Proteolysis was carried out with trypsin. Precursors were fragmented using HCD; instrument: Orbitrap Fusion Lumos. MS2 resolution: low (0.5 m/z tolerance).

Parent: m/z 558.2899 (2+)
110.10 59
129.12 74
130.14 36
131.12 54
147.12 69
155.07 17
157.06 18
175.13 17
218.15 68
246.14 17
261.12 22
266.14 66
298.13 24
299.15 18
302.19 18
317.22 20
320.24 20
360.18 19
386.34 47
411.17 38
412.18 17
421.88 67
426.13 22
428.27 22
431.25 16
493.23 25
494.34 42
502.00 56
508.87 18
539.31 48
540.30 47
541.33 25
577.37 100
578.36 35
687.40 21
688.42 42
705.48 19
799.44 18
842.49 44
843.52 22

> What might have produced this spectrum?
LC[Carbamidomethyl]HQPYVAK
Certainty: almost certain

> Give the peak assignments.
ion	m/z
imm H	110.10
y1-18	129.12
y1	147.12
y2	218.15
a2	246.14
y3	317.22
b3	411.17
y7^2	421.88
y8^2	502.00
b4	539.31
y5	577.37
y5 iso1	578.36
y6-18	687.40
y6	705.48
b6	799.44
y7	842.49
y7 iso1	843.52

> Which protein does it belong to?
Uncharacterized protein (Tb08.10K10.250, Q57YT8), residues 327 to 335.

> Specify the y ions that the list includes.
y1, y2, y3, y5, y6, y7 and y8.

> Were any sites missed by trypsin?
Zero.

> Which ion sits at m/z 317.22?
It is y3 at m/z 317.22: the last 3 residues (VAK), charge 1+.